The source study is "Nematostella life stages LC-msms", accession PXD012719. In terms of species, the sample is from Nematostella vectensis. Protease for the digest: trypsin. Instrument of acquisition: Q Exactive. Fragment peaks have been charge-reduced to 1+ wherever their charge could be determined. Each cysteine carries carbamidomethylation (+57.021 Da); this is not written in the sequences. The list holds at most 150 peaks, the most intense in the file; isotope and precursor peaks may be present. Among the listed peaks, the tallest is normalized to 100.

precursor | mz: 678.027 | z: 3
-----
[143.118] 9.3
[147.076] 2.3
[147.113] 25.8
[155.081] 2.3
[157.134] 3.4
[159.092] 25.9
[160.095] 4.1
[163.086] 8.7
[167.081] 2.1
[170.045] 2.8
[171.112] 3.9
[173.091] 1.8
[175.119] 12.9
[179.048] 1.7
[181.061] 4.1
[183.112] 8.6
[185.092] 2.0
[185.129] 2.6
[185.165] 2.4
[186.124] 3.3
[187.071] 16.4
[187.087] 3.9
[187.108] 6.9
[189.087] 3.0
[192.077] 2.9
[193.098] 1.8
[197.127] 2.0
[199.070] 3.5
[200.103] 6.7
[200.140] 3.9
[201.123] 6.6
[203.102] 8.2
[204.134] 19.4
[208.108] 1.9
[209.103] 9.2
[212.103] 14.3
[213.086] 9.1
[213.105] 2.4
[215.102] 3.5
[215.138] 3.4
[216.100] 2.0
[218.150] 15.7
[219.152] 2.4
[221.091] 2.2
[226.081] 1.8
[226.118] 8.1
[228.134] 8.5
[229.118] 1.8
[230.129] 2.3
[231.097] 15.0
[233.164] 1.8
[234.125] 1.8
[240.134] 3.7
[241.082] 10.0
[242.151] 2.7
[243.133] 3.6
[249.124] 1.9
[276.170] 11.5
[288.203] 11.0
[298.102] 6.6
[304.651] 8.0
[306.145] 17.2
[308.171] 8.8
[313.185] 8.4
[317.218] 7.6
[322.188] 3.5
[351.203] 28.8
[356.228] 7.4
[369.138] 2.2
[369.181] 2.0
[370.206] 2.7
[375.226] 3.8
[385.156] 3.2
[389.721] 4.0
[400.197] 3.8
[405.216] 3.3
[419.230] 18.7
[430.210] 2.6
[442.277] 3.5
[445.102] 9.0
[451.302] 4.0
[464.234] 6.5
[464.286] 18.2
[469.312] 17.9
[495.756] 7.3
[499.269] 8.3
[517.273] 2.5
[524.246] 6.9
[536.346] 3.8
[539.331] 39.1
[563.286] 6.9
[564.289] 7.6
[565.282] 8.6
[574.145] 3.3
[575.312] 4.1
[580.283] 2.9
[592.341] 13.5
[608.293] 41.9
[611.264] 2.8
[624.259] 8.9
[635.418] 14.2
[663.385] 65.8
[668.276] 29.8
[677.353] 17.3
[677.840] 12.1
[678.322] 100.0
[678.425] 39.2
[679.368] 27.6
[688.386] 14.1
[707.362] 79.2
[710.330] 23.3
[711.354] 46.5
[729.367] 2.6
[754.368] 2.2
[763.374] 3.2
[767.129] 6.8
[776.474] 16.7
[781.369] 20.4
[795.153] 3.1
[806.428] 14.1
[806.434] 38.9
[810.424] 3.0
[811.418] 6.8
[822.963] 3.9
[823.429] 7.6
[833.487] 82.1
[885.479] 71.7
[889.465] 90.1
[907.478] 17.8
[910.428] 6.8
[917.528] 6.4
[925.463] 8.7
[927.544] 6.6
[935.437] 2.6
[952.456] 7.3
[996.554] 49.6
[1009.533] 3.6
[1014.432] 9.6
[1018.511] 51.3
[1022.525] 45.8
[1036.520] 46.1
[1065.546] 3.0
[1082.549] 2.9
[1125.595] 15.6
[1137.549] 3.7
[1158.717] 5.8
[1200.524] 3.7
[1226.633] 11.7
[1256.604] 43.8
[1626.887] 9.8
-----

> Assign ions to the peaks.
147.113 y1 +K; 204.134 y2 +G; 351.203 y3 +F; 464.286 y4 +L; 592.341 y5 +Q; 663.385 y6 +A; 776.474 y7 +I; 833.487 y8 +G; 996.554 y9 +Y; 1125.595 y10 +E; 1226.633 y11 +T; 209.103 b2 +AH; 308.171 b3 +V; 608.293 b5 +HY; 304.651 b5++; 707.362 b6 +V; 806.428 b7 +V; 907.478 b8 +T; 1036.520 b9 +E; 1256.604 b11 +YG; 186.124 y2-H2O; 187.108 y2-NH3; 575.312 y5-NH3; 889.465 b8-H2O; 1018.511 b9-H2O; 679.368 a6; 143.118 internal GI-CO; 157.134 internal IA-CO; 171.112 internal GI; 183.112 internal VT-H2O; 185.129 internal IA; 193.098 internal YG-CO; 200.103 internal AQ; 201.123 internal VT; 203.102 internal TE-CO; 213.086 internal TE-H2O; 221.091 internal YG; 231.097 internal TE; 242.151 internal QL; 313.185 internal IAQ; 370.206 internal GIAQ; 400.197 internal VHY; 405.216 internal YGIA; 499.269 internal VHYV

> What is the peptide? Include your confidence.
AHVHYVVTEYGIAQLFGK, very strong, 99%

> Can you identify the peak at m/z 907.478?
The m/z 907.478 peak is b8, meaning the first 8 residues (AHVHYVVT), charge 1+.

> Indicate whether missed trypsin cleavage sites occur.
It has none.